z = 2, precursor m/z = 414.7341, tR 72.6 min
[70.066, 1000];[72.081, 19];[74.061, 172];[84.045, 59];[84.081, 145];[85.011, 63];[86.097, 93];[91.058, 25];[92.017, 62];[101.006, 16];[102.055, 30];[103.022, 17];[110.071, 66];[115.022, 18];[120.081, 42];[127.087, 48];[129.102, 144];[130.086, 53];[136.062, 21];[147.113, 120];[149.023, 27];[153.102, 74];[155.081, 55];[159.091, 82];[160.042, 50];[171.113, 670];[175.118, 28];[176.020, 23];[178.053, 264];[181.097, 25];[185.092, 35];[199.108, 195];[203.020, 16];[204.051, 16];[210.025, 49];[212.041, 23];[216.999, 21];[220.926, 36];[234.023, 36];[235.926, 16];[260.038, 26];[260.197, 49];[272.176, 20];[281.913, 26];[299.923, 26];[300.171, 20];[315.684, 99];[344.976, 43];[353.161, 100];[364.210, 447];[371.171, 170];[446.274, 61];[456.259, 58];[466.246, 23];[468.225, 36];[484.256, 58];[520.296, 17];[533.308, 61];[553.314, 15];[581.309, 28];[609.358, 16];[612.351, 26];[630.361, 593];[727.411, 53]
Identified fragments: {"147.113": "y1+ +K", "260.197": "y2+ +L", "446.274": "y3+ +W", "533.308": "y4+ +S", "630.361": "y5+ +P", "315.684": "y5++", "727.411": "y6+ +P", "364.210": "y6++", "199.108": "b2+ +TP", "129.102": "y1-H2O+", "130.086": "y1-NH3+", "612.351": "y5-H2O+", "181.097": "b2-H2O+", "74.061": "a1+", "171.113": "a2+", "185.092": "internal PS", "272.176": "internal WL-CO", "300.171": "internal WL", "353.161": "internal PSW-H2O", "371.171": "internal PSW", "468.225": "internal PPSW", "484.256": "internal PSWL", "581.309": "internal PPSWL", "70.066": "Imm-P", "84.081": "Imm-K-NH3", "86.097": "Imm-L/I", "159.091": "Imm-W"}
ID: TPPSWLK
Estimated confidence: 0.99
Theoretical neutral mass: 827.4541 Da
Intensity explained: 76%
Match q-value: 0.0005
Measured neutral mass: 827.454 Da

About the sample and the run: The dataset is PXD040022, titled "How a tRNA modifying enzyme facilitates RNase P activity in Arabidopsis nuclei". The sample analysed here came from Nicotiana benthamiana. The sample: material: leaves; extract: immunoprecipitation. Peptides were produced with trypsin as the protease. Acquisition instrument: Q Exactive.